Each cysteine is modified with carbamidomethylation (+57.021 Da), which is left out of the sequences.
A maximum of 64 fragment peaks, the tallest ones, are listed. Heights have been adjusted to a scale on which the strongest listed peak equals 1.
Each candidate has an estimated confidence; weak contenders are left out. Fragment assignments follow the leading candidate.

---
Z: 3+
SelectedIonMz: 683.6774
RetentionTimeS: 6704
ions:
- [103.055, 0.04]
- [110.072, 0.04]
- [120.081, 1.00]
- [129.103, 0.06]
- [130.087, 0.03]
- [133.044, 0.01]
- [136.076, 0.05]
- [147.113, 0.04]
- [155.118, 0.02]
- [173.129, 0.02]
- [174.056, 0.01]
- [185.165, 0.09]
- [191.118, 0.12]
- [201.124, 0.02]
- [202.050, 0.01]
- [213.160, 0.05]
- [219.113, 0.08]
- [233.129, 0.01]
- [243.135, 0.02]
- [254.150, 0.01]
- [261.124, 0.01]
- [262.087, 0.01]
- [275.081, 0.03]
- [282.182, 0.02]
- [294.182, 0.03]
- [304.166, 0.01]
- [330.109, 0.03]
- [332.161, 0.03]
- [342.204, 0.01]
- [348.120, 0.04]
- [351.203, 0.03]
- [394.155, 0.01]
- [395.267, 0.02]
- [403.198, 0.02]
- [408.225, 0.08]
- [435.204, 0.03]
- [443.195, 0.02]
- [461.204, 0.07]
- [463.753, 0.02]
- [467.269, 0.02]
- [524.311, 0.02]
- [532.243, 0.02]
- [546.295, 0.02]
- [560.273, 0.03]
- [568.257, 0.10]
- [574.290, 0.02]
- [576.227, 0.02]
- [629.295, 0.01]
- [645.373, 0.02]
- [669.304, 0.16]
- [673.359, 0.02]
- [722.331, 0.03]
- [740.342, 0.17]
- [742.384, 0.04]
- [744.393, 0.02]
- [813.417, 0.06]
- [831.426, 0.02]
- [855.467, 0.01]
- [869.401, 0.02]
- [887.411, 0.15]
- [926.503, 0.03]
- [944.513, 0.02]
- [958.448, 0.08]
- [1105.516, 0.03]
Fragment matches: imm(F) = 120.081 | y1-H2O = 129.103 | y1-NH3 = 130.087 | imm(C(cam)) = 133.044 | y1 = 147.113 | internal SI-CO = 173.129 | a2 = 185.165 | internal FA-CO = 191.118 | internal SI = 201.124 | b2 = 213.160 | internal FA = 219.113 | internal LE = 243.135 | internal TC = 262.087 | internal CGG = 275.081 | y2 = 294.182 | internal W(+31.99)I-CO = 304.166 | internal EW(+31.99)-H2O = 330.109 | internal W(+31.99)I = 332.161 | b3 = 342.204 | internal EW(+31.99) = 348.120 | y3 = 351.203 | internal W(+31.99)IA = 403.198 | y4 = 408.225 | y8-H2O^2 = 435.204 | internal LEW(+31.99)-H2O = 443.195 | internal LEW(+31.99) = 461.204 | internal EW(+31.99)IA = 532.243 | b4 = 560.273 | y5 = 568.257 | internal LEW(+31.99)I = 574.290 | y6 = 669.304 | b5 = 673.359 | y7-H2O = 722.331 | y7 = 740.342 | b6 = 744.393 | b7-H2O = 813.417 | b7 = 831.426 | y8-H2O = 869.401 | y8 = 887.411 | b8-H2O = 926.503 | b8 = 944.513 | y9 = 958.448 | y10 = 1105.516
Candidate: VLEW(+31.99)IASIFAFATCGGFK
Estimated probability: 90%
Formula: C97H141N21O26S
Monoisotopic mass: 2048.0077 Da
Backbone bonds with an ion: 16 of 17
From protein: Synaptophysin-like protein 1 (SYPL1, Q16563)
Taxon: Homo sapiens
Neutral mass: 2048.010 Da
Order not fixed by the main ion series: V1-L2

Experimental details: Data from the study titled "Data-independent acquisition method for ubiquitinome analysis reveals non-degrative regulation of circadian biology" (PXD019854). organism=Homo sapiens. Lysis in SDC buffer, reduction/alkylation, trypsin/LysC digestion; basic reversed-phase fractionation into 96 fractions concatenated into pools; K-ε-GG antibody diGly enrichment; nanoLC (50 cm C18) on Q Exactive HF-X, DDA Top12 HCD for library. Sample details: strain: U2OS; material: cells; treatment: MG132 (proteasome inhibitor); dose: 10 µM; time: 4 h; medium: DMEM with 10% fetal bovine serum; extract: diGly (K-ε-GG) antibody enrichment; fraction: pool P2. Cleavage enzyme: trypsin. Method used for fragmentation: HCD.